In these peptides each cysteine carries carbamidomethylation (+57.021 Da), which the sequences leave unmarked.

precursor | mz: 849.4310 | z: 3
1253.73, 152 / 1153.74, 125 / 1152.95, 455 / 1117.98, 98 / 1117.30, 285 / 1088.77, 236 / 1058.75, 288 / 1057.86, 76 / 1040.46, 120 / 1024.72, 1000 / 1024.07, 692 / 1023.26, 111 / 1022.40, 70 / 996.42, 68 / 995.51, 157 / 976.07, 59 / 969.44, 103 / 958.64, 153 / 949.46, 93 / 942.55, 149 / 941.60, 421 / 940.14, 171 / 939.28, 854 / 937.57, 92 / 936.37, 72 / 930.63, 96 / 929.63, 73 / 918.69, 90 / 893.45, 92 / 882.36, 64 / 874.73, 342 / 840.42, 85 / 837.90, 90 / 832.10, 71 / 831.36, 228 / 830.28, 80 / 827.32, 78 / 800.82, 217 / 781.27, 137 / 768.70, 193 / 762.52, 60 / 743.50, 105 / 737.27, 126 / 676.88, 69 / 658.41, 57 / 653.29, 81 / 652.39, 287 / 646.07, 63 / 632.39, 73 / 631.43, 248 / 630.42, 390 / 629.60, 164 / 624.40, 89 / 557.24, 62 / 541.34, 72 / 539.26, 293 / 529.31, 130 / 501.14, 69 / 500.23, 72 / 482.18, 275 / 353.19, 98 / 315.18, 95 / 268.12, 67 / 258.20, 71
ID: ELAGEGIEFETISTKPSVEAPWR (confident, 99%)
Chemical formula: C114H176N28O38 | Mass error: +0.4 ppm | Bonds covered: 11 of 22 | Measured neutral mass: 2545.271 Da | Residues whose order the peaks leave open: E1-L2, F9-I12, S13-K15, P16-V18, A20-R23
Labelled peaks:
1253.73, 152 n/a / 1153.74, 125 n/a / 1152.95, 455 y21^2+ / 1117.98, 98 n/a / 1117.30, 285 y20^2+ / 1088.77, 236 y19^2+ / 1058.75, 288 n/a / 1057.86, 76 n/a / 1040.46, 120 n/a / 1024.72, 1000 n/a / 1024.07, 692 y18^2+ / 1023.26, 111 n/a / 1022.40, 70 n/a / 996.42, 68 n/a / 995.51, 157 y17^2+ / 976.07, 59 n/a / 969.44, 103 n/a / 958.64, 153 n/a / 949.46, 93 n/a / 942.55, 149 y8 iso1 / 941.60, 421 y8 / 940.14, 171 n/a / 939.28, 854 y16^2+ / 937.57, 92 n/a / 936.37, 72 n/a / 930.63, 96 n/a / 929.63, 73 n/a / 918.69, 90 n/a / 893.45, 92 n/a / 882.36, 64 n/a / 874.73, 342 y15^2+ / 840.42, 85 n/a / 837.90, 90 n/a / 832.10, 71 n/a / 831.36, 228 n/a / 830.28, 80 n/a / 827.32, 78 y7-NH3 / 800.82, 217 n/a / 781.27, 137 n/a / 768.70, 193 n/a / 762.52, 60 n/a / 743.50, 105 n/a / 737.27, 126 n/a / 676.88, 69 y12-H2O^2+ / 658.41, 57 y5 / 653.29, 81 b7-H2O iso1 / 652.39, 287 b7-H2O / 646.07, 63 n/a / 632.39, 73 n/a / 631.43, 248 n/a / 630.42, 390 n/a / 629.60, 164 y11^2+ / 624.40, 89 n/a / 557.24, 62 b6 / 541.34, 72 n/a / 539.26, 293 b6-H2O / 529.31, 130 y4 / 501.14, 69 n/a / 500.23, 72 b5 / 482.18, 275 b5-H2O / 353.19, 98 b4-H2O / 315.18, 95 n/a / 268.12, 67 n/a / 258.20, 71 n/a

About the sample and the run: The sample was sourced from Cutibacterium granulosum DSM 20700. Enzyme: trypsin. Mass spectrometer: Orbitrap Fusion Lumos. Fragmentation method: CID. Low-resolution MS/MS; allow 0.5 m/z on fragment masses.